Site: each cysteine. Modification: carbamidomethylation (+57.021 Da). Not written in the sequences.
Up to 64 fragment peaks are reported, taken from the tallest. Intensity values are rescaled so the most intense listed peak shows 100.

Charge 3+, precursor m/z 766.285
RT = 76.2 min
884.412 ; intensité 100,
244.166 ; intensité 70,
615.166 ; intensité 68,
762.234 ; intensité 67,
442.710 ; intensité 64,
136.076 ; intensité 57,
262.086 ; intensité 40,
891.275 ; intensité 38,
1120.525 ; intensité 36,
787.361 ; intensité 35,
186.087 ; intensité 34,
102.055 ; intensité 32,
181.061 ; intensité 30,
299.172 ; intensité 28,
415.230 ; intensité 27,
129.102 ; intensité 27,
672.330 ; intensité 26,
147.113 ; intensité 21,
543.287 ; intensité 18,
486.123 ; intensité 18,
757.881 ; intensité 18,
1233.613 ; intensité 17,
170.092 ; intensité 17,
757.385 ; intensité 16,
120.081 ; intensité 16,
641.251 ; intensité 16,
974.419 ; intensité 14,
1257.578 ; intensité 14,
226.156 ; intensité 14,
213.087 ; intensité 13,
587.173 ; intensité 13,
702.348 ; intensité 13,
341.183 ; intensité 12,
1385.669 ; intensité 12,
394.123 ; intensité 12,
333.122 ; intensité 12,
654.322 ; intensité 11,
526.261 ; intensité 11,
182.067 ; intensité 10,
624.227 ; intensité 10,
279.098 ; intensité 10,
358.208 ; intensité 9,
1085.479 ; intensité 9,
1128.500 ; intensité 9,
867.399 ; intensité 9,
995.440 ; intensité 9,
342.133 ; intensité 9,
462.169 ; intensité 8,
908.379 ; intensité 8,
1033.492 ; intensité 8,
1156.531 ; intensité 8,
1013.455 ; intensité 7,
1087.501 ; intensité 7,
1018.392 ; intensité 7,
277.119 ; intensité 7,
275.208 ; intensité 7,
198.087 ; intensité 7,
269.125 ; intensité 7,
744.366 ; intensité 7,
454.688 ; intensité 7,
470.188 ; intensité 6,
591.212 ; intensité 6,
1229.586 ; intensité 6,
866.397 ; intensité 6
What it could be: {"NM(ox)AEEFEYDDEPDEQGNPK with an aluminium ion in place of three protons (+23.958 Da) (unlocalised)": "strong"}
Protein match: Cytochrome c1, heme protein, mitochondrial (CYT1, P07143) | Observed mass: 2295.833 Da
Assignments:
| m/z | ion |
|---|---|
| 102.055 | imm E |
| 120.081 | imm F |
| 129.102 | y1-H2O+ |
| 136.076 | imm Y |
| 147.113 | y1+ |
| 186.087 | internal-QG |
| 198.087 | b2-CH4SO+ |
| 213.087 | internal-PD |
| 226.156 | y2-H2O+ |
| 244.166 | y2+ |
| 262.086 | b2+ |
| 269.125 | b3-CH4SO+ |
| 277.119 | internal-FE |
| 279.098 | internal-YD |
| 333.122 | b3+ |
| 341.183 | y3-NH3+ |
| 358.208 | y3+ |
| 394.123 | internal-YDD |
| 415.230 | y4+ |
| 442.710 | y8++ |
| 462.169 | b4+ |
| 470.188 | internal-PDEQ |
| 526.261 | y5-NH3+ |
| 543.287 | y5+ |
| 587.173 | a5+ |
| 615.166 | b5+ |
| 641.251 | internal-PDEQGN |
| 654.322 | y6-H2O+ |
| 672.330 | y6+ |
| 762.234 | b6+ |
| 787.361 | y7+ |
| 866.397 | y8-H2O+ |
| 884.412 | y8+ |
| 891.275 | b7+ |
| 995.440 | y9-H2O+ |
| 1013.455 | y9+ |
| 1018.392 | y17++ |

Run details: Material from Saccharomyces cerevisiae was analysed. The sample: material: mitochondria. The protease here was trypsin. The instrument was Orbitrap Exploris 480.